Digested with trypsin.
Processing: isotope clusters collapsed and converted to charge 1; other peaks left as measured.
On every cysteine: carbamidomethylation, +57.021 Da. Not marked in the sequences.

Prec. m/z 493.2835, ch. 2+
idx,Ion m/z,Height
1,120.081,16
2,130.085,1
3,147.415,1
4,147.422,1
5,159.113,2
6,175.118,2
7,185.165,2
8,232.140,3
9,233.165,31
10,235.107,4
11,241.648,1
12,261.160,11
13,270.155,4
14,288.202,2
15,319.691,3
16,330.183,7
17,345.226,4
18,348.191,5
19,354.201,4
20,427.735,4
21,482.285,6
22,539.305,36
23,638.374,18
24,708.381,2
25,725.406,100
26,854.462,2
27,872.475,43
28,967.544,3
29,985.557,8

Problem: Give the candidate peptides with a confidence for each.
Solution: IFSVGHLGR (prob. 99%)

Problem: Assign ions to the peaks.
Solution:
imm F: 120.081
y1: 175.118
y2: 232.140
a2: 233.165
FS internal: 235.107
y4(2+): 241.648
b2: 261.160
y5(2+): 270.155
y6(2+): 319.691
b3-18: 330.183
y3: 345.226
b3: 348.191
y7-18(2+): 354.201
y8-18(2+): 427.735
y4: 482.285
y5: 539.305
y6: 638.374
y7-17: 708.381
y7: 725.406
y8-18: 854.462
y8: 872.475
precursor: 985.557

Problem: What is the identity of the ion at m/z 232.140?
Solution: Peak at m/z 232.140, assigned y2: the last 2 residues (GR), charge 1+.

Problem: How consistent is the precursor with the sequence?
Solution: theoretical_mz=493.2825; error=+2.0 ppm.

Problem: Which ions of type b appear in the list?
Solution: b2 and b3.

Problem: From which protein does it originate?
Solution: Small ribosomal subunit protein uS15m (LOC118274562, A0A9R0DCC9, Spodoptera frugiperda), residues 71 to 79 (not unique: other genes encoding it, 2).